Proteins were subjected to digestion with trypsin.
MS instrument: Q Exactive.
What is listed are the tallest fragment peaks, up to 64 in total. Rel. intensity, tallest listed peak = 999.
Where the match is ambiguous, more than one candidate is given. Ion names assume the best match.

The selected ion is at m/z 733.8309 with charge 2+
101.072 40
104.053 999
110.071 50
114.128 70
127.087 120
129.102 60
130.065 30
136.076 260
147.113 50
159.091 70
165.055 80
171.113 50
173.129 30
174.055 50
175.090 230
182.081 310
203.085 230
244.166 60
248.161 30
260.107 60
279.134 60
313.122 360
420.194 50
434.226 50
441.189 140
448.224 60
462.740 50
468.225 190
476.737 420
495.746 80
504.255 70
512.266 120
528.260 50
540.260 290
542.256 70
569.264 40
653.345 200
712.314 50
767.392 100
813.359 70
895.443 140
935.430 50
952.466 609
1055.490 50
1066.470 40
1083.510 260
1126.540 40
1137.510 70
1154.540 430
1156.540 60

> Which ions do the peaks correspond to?
182.081 = y1 +Y, 313.122 = y2 +M, 203.085 = b2 +AM, 441.189 = b4 +TH, 540.260 = b5 +V, 653.345 = b6 +I, 767.392 = b7 +N, 895.443 = b8 +Q, 448.224 = b8²⁺, 952.466 = b9 +G, 476.737 = b9²⁺, 1083.510 = b10 +M, 542.256 = b10²⁺, 1154.540 = b11 +A, 935.430 = b9-NH3, 468.225 = b9-NH3²⁺, 1066.470 = b10-NH3, 1137.510 = b11-NH3, 569.264 = b11-NH3²⁺, 175.090 = a2, 512.266 = a5, 260.107 = internal-GMA, 101.072 = Q immonium, 104.053 = M immonium, 110.071 = H immonium, 136.076 = Y immonium

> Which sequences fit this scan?
AMTHVINQGMAMY
Probability correct: 0.99

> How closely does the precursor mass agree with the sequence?
The error is -3.0 ppm, given a calculated m/z of 733.8331.

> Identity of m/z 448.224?
m/z 448.224 is b8²⁺: the first 8 residues (AMTHVINQ), charge 2+.

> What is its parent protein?
Voltage-gated potassium channel subunit beta-1 (Kcnab1, P63143), residues 206 to 218 (not unique: other genes encoding it, 1).